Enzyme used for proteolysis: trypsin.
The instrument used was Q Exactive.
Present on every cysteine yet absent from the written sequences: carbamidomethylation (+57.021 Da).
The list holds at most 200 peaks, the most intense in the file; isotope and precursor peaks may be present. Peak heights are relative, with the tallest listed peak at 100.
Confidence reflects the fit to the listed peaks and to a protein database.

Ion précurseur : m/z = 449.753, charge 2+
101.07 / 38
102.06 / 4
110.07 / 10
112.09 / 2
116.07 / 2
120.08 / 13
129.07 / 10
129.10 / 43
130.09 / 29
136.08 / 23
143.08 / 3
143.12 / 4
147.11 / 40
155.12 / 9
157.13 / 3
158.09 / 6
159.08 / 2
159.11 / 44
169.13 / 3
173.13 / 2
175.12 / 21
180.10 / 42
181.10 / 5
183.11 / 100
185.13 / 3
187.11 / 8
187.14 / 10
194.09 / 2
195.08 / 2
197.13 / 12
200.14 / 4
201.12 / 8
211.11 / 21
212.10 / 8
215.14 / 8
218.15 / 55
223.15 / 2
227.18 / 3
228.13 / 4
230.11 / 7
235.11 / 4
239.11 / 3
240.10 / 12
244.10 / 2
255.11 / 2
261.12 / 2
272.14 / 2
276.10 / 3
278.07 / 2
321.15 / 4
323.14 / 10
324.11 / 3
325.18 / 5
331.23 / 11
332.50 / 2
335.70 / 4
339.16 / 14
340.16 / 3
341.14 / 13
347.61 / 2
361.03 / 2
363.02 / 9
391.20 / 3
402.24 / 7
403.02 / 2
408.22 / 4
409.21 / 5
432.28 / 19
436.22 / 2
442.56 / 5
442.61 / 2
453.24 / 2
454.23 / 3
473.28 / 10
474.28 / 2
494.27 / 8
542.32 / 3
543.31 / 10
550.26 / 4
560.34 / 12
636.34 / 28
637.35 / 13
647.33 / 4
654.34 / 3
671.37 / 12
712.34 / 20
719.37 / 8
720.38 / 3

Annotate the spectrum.
y1 147.11
y2 218.15
y3 331.23
y4 432.28
y5 560.34
b2 211.11
b3 339.16
y1-H2O 129.10
y1-NH3 130.09
y2-H2O 200.14
y2-NH3 201.12
y5-H2O 542.32
y5-NH3 543.31
y6-NH3 671.37
y6-H2O(2+) 335.70
b3-H2O 321.15
b5-H2O 550.26
a2 183.11
immonium Q 101.07

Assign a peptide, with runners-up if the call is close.
1. [Gln->pyro-Glu]-QVQQTIAK (prob. 0.99)

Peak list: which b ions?
b2 and b3.

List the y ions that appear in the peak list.
y1, y2, y3, y4 and y5.

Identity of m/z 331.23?
m/z 331.23 is y3: the last 3 residues (IAK), charge 1+.